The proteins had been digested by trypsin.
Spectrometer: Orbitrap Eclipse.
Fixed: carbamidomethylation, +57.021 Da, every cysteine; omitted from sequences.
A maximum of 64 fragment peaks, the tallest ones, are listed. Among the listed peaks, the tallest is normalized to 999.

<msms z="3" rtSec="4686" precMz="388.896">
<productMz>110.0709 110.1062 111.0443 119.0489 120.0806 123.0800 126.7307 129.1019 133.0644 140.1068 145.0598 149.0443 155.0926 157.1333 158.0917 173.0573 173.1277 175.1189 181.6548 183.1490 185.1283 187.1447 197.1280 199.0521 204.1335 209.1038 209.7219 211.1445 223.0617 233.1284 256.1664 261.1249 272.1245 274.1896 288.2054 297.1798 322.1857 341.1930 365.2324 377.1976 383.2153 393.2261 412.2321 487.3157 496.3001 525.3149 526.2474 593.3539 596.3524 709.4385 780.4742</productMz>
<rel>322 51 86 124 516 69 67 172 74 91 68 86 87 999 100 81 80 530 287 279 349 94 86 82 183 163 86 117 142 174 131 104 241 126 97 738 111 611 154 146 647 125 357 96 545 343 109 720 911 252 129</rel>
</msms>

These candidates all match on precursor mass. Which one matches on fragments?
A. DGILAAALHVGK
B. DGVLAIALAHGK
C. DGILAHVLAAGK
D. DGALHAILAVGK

Chosen: B (DGVLAIALAHGK). Count the b and y ions that match: 2 for A, 9 for B, 2 for C and 3 for D.

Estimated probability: 0.99
Peak labels: 596.3524 y(6); 383.2153 precursor-NH3³⁺; 341.1930 y(3); 412.2321 y(4); 525.3149 y(5); 110.0709 H immonium; 709.4385 y(7); 272.1245 b(3); 204.1335 y(2); 129.1019 y(1)-H2O; 256.1664 internal-AIA; 780.4742 y(8); 393.2261 internal-ALAH; 322.1857 internal-LAH; 173.0573 b(2); 145.0598 a(2)